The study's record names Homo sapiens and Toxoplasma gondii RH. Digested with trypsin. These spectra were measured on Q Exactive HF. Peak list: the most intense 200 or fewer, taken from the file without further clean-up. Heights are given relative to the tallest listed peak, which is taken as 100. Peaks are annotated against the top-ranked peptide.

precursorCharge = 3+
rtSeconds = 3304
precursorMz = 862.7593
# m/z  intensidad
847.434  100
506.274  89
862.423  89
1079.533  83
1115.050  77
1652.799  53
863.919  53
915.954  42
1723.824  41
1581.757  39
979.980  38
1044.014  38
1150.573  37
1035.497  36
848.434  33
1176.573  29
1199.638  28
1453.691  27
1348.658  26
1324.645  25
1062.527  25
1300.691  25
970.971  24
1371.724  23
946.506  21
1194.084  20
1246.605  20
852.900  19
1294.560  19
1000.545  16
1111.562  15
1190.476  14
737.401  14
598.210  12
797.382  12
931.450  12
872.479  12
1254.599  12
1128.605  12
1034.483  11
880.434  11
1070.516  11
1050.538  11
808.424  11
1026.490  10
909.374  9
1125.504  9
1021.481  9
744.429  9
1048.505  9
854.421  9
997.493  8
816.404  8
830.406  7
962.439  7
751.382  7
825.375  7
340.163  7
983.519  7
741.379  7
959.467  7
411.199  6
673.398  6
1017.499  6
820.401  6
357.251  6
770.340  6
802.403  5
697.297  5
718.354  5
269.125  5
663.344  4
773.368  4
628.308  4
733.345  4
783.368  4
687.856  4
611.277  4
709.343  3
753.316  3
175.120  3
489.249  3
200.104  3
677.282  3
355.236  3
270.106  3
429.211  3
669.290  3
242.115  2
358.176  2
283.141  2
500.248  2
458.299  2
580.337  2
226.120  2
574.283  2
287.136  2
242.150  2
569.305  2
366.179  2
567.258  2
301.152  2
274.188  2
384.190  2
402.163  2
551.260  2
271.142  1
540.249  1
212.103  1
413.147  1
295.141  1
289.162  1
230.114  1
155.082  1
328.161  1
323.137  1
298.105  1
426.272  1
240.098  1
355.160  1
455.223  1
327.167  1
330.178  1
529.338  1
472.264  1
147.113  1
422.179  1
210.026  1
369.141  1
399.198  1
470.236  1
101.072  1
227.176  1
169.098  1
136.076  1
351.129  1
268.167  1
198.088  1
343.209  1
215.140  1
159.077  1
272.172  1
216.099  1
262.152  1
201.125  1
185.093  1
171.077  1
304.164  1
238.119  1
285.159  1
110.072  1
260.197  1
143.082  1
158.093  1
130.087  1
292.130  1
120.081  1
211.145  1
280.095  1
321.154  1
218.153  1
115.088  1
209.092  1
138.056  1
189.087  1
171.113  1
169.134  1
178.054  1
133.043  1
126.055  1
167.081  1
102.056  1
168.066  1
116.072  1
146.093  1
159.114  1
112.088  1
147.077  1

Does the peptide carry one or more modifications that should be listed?
Nope.

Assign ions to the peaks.
506.274: y4, 1079.533: y18(2+), 1115.050: y19(2+), 915.954: y15(2+), 979.980: y16(2+), 1044.014: y17(2+), 1150.573: y20(2+), 1035.497: y17-NH3(2+), 970.971: y16-H2O(2+), 1194.084: y21(2+), 880.434: y14(2+), 816.404: y13(2+), 340.163: b5-H2O, 411.199: b6-H2O, 718.354: y6, 269.125: b4-H2O, 628.308: b8, 611.277: b8-NH3, 175.120: y1, 489.249: y4-NH3, 200.104: b3, 429.211: b6, 358.176: b5, 500.248: b7, 287.136: b4, 301.152: AASA internal, 271.142: AAQ internal, 212.103: AAS-H2O internal, 230.114: AAS internal, 328.161: AQQ internal, 330.178: a5, 399.198: AAQQ internal, 101.072: a2, 136.076: imm Y, 158.093: y1-NH3, 321.154: y2-NH3, 102.056: imm E, 112.088: imm R-NH3

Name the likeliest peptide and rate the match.
- GAASAAAQQAQEEEELRKPDPAYR | very high

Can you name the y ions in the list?
y1, y4, y6, y13, y14, y15, y16, y17, y18, y19, y20 and y21.

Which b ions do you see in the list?
b3, b4, b5, b6, b7 and b8.

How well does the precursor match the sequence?
Calculation gives m/z 862.7563, hence an error of +3.5 ppm.